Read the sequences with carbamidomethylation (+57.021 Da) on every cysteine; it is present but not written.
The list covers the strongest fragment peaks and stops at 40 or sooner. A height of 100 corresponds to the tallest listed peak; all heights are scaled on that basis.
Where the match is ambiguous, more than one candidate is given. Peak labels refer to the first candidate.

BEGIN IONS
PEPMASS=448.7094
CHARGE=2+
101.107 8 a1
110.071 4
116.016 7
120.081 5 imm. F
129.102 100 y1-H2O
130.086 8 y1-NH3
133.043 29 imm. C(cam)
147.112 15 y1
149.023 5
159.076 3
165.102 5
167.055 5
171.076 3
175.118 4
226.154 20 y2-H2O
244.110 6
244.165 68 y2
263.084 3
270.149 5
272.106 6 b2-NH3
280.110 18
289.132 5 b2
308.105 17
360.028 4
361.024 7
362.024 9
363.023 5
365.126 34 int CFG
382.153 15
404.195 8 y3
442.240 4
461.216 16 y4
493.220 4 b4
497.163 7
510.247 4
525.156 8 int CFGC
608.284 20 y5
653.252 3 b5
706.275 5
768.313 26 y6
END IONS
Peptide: KCFGCPK [very strong]
Mods: only the fixed ones; Elemental formula: C38H61N11O10S2; Calculated monoisotopic mass: 895.4044 Da; Mass error: -0.2 ppm; Bond coverage: 6 of 6; Precursor neutral mass: 895.404 Da; Residues the ladder does not order: none

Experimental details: Sample origin: Rattus norvegicus. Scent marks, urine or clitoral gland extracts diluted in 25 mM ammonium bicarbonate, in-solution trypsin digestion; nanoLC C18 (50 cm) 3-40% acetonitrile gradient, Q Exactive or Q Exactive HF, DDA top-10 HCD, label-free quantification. Recorded for this sample: method: nanoLC-MS/MS, data-dependent acquisition, label-free. Digestion was done with trypsin.